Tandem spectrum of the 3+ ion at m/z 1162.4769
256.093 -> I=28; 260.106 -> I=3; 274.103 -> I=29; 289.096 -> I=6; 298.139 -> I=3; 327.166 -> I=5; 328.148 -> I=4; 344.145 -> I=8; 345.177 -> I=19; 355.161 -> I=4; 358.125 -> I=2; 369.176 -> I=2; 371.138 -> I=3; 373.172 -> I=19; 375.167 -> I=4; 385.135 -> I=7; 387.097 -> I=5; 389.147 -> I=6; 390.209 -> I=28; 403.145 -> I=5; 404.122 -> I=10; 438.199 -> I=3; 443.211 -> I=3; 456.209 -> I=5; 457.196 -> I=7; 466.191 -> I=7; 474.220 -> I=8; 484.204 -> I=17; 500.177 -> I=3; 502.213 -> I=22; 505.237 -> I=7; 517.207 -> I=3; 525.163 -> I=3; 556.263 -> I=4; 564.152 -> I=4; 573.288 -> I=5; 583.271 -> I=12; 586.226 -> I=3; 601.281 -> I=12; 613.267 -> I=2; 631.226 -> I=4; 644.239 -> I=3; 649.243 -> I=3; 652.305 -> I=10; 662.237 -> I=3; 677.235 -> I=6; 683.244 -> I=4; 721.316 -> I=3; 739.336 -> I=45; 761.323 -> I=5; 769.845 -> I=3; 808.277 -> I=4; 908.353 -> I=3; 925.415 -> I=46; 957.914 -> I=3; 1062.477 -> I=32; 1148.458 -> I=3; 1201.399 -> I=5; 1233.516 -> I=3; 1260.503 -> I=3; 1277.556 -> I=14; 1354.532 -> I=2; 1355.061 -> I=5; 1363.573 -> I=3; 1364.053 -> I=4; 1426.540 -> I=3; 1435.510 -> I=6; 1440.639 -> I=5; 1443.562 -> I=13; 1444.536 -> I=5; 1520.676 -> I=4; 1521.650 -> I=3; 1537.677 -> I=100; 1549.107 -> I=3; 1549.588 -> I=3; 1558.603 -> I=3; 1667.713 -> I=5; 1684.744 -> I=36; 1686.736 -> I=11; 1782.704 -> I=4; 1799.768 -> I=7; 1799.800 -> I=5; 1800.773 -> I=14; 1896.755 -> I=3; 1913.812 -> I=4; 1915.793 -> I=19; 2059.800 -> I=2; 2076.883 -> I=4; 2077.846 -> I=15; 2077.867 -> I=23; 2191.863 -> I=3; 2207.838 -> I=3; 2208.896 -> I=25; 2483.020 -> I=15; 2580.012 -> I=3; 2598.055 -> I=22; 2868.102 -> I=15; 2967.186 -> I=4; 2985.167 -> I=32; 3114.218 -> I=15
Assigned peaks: y3 = 390.21 | y4 = 505.24 | y5 = 652.31 | y6 = 739.34 | y7 = 925.42 | y8 = 1062.48 | y10 = 1277.56 | y11 = 1440.64 | y12 = 1537.68 | y13 = 1684.74 | y14 = 1799.77 | y15++ = 957.91 | y16 = 2077.87 | b3 = 274.10 | b4 = 373.17 | b5 = 502.21 | b6 = 601.28 | y13-NH3 = 1667.71 | y20-NH3 = 2580.01 | y21-NH3++ = 1354.53 | y22-NH3 = 2868.10 | y23-NH3 = 2967.19 | b3-H2O = 256.09 | b4-H2O = 355.16 | b5-H2O = 484.20 | b6-H2O = 583.27 | a4 = 345.18 | a5 = 474.22 | a6 = 573.29 | internal VC[Carbamidomethyl] = 260.11 | internal C[Carbamidomethyl]Q = 289.10 | internal DVE = 344.15 | internal EVC[Carbamidomethyl]-H2O = 371.14 | internal PYN = 375.17 | internal EVC[Carbamidomethyl] = 389.15 | internal C[Carbamidomethyl]QD = 404.12 | internal DVEV = 443.21 | internal EVC[Carbamidomethyl]Q = 517.21 | internal MYDD = 525.16 | internal C[Carbamidomethyl]QDC[Carbamidomethyl] = 564.15 | y14 M+1 = 1800.77
Putative peptide: GTDVEVC[Carbamidomethyl]QDC[Carbamidomethyl]LMYDDFPYNTHWSFDNTR (almost certain)
Error: +0.5 ppm
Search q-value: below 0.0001
Organism: Sordaria macrospora
Residues whose order the peaks leave open: G1-D3, C7-M12, N19-T20, N26-R28

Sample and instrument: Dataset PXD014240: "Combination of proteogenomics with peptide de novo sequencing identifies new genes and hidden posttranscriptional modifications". Sample source (organism): Sordaria macrospora. Sample conditions: strain: R19027 (wild type); genotype: wild type; genome: PRJNA391581; material: mycelium; time: 7 days; medium: BMM liquid medium; method: trypsin digestion, pH 8. Digestion enzyme: trypsin.